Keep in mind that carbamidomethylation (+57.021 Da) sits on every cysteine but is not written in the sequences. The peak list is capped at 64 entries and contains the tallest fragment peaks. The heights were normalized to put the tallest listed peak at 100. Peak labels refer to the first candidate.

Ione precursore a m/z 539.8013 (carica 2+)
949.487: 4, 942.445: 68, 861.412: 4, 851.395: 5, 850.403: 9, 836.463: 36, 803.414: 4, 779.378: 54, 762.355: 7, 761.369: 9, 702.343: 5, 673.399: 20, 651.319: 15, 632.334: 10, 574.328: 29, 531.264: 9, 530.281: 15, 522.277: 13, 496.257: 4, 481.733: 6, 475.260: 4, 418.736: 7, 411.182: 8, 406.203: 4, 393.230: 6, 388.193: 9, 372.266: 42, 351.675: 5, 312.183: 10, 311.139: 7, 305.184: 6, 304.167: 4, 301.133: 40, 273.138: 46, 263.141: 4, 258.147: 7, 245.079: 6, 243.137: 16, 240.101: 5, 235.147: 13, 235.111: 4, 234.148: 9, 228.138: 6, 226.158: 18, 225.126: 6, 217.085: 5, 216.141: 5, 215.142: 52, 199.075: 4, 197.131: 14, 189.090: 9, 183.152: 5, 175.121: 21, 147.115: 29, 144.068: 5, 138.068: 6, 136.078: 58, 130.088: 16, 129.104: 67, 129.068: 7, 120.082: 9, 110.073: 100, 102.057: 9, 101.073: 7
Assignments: y1 +K 147.115 | y3 +PK 372.266 | y5 +SD 574.328 | y6 +V 673.399 | y7 +Y 836.463 | y7++ 418.736 | b2 +EI 243.137 | b3 +Y 406.203 | y1-H2O 129.104 | y1-NH3 130.088 | y4-H2O++ 235.147 | b2-H2O 225.126 | b3-H2O 388.193 | a1 102.057 | a2 215.142 | imm. Y 136.078
Peptide: EIYVSDPKK
Est. probability: 0.99
PTMs: none | Calculated monoisotopic mass: 1077.5706 Da | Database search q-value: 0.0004 | Source protein: GyrI-like small molecule binding domain-containing protein (CKN69_07550, A0A7Z8CZ32) | Protein positions: 182-190 | Protein's organism: Carnobacterium divergens | Observed mass: 1077.588 Da | Order not shown by the fragments: E1-I2, S5-D6, P7-K8

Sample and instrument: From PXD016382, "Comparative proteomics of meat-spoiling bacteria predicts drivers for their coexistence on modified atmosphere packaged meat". Sample details: material: bacterial cells; medium: meat simulation medium; time: exponential growth phase. Protein cleavage by trypsin. The fragmentation method was HCD, and the measurements were made on Q Exactive HF-X.